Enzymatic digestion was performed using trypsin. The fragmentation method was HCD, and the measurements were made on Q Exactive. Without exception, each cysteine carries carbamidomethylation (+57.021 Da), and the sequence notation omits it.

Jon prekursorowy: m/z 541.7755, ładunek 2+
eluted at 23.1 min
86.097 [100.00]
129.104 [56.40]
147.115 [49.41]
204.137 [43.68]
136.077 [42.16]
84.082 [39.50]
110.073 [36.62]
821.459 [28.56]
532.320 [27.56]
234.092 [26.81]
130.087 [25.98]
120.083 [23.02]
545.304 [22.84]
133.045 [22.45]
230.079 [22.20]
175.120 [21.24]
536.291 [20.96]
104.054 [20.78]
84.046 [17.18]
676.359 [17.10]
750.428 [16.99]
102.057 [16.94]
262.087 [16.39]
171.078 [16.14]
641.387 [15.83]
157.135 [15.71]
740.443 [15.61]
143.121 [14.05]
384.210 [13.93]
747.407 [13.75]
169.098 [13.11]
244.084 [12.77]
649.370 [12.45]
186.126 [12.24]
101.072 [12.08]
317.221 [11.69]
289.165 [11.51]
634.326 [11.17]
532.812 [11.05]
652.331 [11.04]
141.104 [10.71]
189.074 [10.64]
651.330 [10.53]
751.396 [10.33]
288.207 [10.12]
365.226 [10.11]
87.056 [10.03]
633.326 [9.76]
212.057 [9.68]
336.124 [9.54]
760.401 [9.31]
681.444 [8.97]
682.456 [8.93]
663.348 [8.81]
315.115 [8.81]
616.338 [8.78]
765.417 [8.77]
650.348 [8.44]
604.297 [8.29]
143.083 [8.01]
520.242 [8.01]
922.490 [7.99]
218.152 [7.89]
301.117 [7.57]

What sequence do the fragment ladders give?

A precursor at m/z 541.7755 with charge 2+ means a neutral mass of 1081.536 Da.

From the C-terminus, the y series, with water plus one proton (19.018) as its origin:
y1 147.115: +128.097 = K
y2 218.152: +71.037 = A
y3 365.226: +147.074 = F
y5 536.291: +171.065 = possibly G + N
y6 649.370: +113.079 = L/I
y7 750.428: +101.058 = T
y8 821.459: +71.031 = A
y9 922.490: +101.031 = T
From: last y ion; to: whole peptide (MH+); difference: 160.05 = C(+57.02)

The steps fix CTATL<171.065>FAK, where a mass stands for residues that they leave open. Read L as L or I.

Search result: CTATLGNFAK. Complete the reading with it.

GN accounts for the 171.065 gap (calc. 171.064).
Peptide mass: 1081.523 Da (calculated).

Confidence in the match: firm, 99%
Fragment assignments: 147.115 y1 | 218.152 y2 | 365.226 y3 | 536.291 y5 | 649.370 y6 | 750.428 y7 | 821.459 y8 | 922.490 y9 | 262.087 b2 | 129.104 y1-H2O | 130.087 y1-NH3 | 315.115 b3-H2O | 133.045 a1 | 234.092 a2 | 84.082 imm(K-NH3) | 86.097 imm(L/I) | 87.056 imm(N) | 120.083 imm(F)